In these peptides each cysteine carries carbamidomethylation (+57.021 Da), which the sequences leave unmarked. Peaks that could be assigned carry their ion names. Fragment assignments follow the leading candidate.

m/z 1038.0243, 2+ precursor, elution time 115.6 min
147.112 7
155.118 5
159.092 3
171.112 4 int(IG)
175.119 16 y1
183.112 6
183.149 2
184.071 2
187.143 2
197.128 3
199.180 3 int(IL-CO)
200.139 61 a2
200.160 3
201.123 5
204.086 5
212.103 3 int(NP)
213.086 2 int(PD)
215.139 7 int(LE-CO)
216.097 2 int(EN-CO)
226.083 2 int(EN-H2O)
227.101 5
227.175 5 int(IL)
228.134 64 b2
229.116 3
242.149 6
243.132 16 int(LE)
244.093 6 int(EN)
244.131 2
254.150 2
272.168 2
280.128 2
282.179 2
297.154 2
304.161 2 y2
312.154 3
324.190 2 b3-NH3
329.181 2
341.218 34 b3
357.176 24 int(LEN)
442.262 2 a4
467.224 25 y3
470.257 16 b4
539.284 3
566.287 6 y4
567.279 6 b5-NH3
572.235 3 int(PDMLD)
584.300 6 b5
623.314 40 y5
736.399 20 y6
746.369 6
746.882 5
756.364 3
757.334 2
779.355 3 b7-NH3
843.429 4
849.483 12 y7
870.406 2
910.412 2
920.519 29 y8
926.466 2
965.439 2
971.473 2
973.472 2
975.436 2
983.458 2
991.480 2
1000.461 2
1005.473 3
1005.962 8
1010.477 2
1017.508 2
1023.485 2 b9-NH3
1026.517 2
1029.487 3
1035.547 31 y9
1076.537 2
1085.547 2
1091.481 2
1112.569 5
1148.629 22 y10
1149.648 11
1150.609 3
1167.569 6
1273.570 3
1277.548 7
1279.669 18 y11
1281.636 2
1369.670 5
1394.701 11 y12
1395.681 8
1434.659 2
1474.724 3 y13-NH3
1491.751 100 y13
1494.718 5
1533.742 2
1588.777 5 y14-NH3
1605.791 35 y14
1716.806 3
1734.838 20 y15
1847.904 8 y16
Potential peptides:
1. NILENPDMLDALIGVYER - firm
Formula: C91H147N23O30S
Theoretical neutral mass: 2074.0405 Da
Matched intensity: 76%

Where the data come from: Digestion of the proteins employed trypsin.